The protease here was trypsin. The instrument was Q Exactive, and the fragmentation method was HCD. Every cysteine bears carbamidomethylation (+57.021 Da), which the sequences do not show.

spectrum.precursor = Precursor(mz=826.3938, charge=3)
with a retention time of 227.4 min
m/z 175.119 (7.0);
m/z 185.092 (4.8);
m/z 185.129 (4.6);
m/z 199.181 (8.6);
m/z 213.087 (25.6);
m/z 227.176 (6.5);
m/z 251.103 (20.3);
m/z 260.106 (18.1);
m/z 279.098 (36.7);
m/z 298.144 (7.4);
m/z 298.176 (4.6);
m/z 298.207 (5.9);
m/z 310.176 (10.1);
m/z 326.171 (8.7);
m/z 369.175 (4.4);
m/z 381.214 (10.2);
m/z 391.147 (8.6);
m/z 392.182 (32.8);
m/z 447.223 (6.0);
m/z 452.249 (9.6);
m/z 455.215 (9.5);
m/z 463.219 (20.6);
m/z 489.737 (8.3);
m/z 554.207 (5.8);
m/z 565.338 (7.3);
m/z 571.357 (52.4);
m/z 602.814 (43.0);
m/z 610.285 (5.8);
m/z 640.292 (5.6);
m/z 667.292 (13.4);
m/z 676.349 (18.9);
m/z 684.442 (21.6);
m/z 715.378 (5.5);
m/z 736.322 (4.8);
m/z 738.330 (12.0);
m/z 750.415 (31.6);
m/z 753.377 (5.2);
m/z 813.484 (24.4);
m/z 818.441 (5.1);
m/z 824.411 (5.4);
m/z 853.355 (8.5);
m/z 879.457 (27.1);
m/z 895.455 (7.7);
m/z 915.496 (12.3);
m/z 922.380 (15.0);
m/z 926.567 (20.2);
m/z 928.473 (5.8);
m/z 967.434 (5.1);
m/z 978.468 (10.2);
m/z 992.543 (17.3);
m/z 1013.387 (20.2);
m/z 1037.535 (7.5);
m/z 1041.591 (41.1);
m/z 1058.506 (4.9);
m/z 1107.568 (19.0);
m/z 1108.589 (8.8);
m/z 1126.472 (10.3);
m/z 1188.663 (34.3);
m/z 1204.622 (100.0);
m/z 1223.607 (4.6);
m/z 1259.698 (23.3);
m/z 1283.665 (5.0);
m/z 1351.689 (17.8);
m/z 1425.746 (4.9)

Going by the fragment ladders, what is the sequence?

Neutral precursor mass: 2476.160 Da, from m/z 826.3938 at charge 3+.

y series, reading in from the C-terminus, initial value water plus a proton (19.018):
y2 310.176: +291.158 = a gap, perhaps K + Y
y3 381.214: +71.038 = A
y4 452.249: +71.035 = A
y5 565.338: +113.089 = L/I
y7 750.415: +185.077 = a gap, perhaps A + N, or G + Q
y8 879.457: +129.042 = E
y9 992.543: +113.086 = L/I
y10 1107.568: +115.025 = D
y11 1204.622: +97.054 = P
y12 1351.689: +147.067 = F
Delta mass, final y ion to intact peptide (MH+): 1125.48 = a gap (residues unknown)

b series, read from the N-terminus, starting from a proton (1.007):
b2 260.106: +259.099 = a gap, perhaps C(+57.02) + V, or M + Q
b3 391.147: +131.041 = M
b4 554.207: +163.060 = Y
b5 667.292: +113.085 = L/I
b6 738.330: +71.038 = A
b7 853.355: +115.025 = D
b8 1013.387: +160.032 = C(+57.02)
b9 1126.472: +113.085 = L/I

Partial sequence: {259.099}MYLADCLFPDLE{185.077}LAA{291.158}. Leu and Ile weigh the same, so both are written L.

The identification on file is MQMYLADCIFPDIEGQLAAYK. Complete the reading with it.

MQ accounts for the 259.099 gap (calc. 259.099).
GQ accounts for the 185.077 gap (calc. 185.080).
YK accounts for the 291.158 gap (calc. 291.158).
Its calculated mass is 2476.148 Da, and the precursor gives 2476.160.

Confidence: secure
Ion assignments: 310.176 -> y2 | 381.214 -> y3 | 452.249 -> y4 | 565.338 -> y5 | 750.415 -> y7 | 879.457 -> y8 | 992.543 -> y9 | 1107.568 -> y10 | 1204.622 -> y11 | 602.814 -> y11^2 | 1351.689 -> y12 | 676.349 -> y12^2 | 260.106 -> b2 | 391.147 -> b3 | 554.207 -> b4 | 667.292 -> b5 | 738.330 -> b6 | 853.355 -> b7 | 1013.387 -> b8 | 1126.472 -> b9 | 185.092 -> PD-28 internal | 185.129 -> LA internal | 213.087 -> PD internal | 326.171 -> PDI internal | 455.215 -> PDIE internal | 463.219 -> YLAD internal | 640.292 -> PDIEGQ internal